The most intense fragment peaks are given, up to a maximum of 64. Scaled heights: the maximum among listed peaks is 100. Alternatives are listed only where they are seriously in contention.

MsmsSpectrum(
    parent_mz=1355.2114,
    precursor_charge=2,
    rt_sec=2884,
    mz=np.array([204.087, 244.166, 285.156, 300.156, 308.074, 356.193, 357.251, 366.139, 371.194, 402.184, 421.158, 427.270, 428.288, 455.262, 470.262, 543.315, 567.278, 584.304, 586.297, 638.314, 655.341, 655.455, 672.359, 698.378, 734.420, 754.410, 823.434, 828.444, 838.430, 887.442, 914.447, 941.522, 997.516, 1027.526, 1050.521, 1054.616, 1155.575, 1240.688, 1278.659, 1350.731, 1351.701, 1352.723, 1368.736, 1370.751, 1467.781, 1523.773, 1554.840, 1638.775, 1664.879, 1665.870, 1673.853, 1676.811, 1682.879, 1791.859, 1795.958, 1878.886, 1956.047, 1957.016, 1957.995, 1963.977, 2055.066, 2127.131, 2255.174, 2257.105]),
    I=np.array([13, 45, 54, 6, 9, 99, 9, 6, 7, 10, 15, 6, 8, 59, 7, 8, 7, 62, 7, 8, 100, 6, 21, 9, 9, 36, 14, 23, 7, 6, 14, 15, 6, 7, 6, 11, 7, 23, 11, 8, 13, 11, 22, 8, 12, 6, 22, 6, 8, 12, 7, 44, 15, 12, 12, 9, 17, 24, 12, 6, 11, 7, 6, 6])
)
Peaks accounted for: 244.166 y2; 285.156 b2; 300.156 int(AVE); 356.193 b3; 357.251 y3; 371.194 int(AVEA); 402.184 int(C(cam)LQ); 427.270 a4; 428.288 y4; 455.262 b4; 543.315 y5; 567.278 b5-NH3; 584.304 b5; 638.314 b6-NH3; 655.341 b6; 672.359 y6; 754.410 b7; 828.444 y8; 914.447 b8; 941.522 y9; 1027.526 b9; 1054.616 y10; 1155.575 b10; 1240.688 y12; 1350.731 y13-H2O; 1351.701 y13-NH3; 1368.736 y13; 1554.840 y15; 1638.775 b15-NH3; 1664.879 y16-H2O; 1665.870 y16-NH3; 1682.879 y16; 2055.066 y19; 2255.174 y21
Proposed sequence: (cam)-VQAVEAVC(cam)LQSVQGELLGVEDALPK, 75%
Observed mass: 2708.408 Da

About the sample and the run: Organism of origin: Sus scrofa domesticus. Sample conditions: material: decellularized heart extracellular matrix hydrogel. For digestion, trypsin was used. Fragmentation was carried out by HCD, with Q Exactive HF as the instrument.